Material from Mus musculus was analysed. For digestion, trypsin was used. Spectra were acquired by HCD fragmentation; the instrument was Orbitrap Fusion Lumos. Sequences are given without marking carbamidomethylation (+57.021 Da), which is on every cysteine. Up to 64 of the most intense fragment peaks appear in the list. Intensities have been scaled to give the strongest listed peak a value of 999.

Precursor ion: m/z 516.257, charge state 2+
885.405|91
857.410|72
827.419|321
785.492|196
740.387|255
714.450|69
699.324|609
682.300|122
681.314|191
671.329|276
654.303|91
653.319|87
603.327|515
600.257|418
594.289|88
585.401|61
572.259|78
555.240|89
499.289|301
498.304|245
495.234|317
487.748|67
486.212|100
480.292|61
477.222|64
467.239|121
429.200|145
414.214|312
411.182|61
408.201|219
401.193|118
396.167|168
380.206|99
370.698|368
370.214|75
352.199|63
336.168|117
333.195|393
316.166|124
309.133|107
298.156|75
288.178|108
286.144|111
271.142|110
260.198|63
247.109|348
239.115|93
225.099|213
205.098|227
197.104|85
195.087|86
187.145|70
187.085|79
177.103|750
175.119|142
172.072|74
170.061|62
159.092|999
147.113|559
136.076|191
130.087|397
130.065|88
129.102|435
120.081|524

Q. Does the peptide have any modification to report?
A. No.

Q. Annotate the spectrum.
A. {"147.113": "y1 +K", "333.195": "y2 +W", "603.327": "y5 +GNV", "740.387": "y6 +H", "370.698": "y6++", "827.419": "y7 +S", "414.214": "y7++", "487.748": "y8++ +F", "205.098": "b2 +GF", "486.212": "b5 +SHG", "600.257": "b6 +N", "699.324": "b7 +V", "885.405": "b8 +W", "129.102": "y1-H2O", "130.087": "y1-NH3", "316.166": "y2-NH3", "187.085": "b2-H2O", "411.182": "b4-H2O", "681.314": "b7-H2O", "682.300": "b7-NH3", "177.103": "a2", "572.259": "a6", "671.329": "a7", "857.410": "a8", "172.072": "internal GN", "195.087": "internal HG", "197.104": "internal SH-CO", "225.099": "internal SH", "271.142": "internal GNV", "309.133": "internal HGN", "396.167": "internal SHGN", "408.201": "internal HGNV", "120.081": "imm. F", "159.092": "imm. W"}

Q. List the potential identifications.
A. GFSHGNVWK
Confidence in the match: 99%

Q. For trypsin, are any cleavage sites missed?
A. None.